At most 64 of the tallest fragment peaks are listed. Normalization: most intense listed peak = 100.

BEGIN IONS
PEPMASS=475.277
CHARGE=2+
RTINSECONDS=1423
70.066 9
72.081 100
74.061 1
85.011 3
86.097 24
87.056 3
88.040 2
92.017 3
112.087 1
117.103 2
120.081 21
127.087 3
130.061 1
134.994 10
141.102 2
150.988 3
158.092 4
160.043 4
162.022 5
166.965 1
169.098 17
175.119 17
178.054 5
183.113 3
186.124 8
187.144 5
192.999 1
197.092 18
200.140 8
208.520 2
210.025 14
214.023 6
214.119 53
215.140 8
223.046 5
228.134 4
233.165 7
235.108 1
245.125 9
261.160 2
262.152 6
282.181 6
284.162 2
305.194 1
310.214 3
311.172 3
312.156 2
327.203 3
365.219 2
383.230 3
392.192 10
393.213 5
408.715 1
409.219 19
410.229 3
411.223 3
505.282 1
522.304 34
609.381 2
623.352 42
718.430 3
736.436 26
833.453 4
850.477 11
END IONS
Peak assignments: imm. V = 72.08; imm. T = 74.06; imm. L/I = 86.10; imm. N = 87.06; imm. R-NH3 = 112.09; imm. F = 120.08; y1-NH3 = 158.09; y1 = 175.12; a2 = 186.12; LT-CO internal = 187.14; b2-NH3 = 197.09; NL-CO internal = 200.14; b2 = 214.12; LT internal = 215.14; NL internal = 228.13; LF-CO internal = 233.17; FS internal = 235.11; y2-NH3 = 245.13; LF internal = 261.16; y2 = 262.15; b3 = 327.20; y3-NH3 = 392.19; y3 = 409.22; b4-NH3 = 411.22; y4-NH3 = 505.28; y4 = 522.30; y5 = 623.35; y6-H2O = 718.43; y6 = 736.44; y7-NH3 = 833.45; y7 = 850.48
Best candidate: VNLTLFSR, probability 99%
Molecular formula: C43H72N12O12; Calculated monoisotopic mass: 948.5393 Da; Share of listed intensity explained: 77%; Cleavages seen: 7 of 7; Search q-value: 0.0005; Residues whose order the peaks leave open: none

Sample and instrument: Cleavage enzyme: trypsin. The measurements used Q Exactive HF as the mass spectrometer and HCD for fragmentation.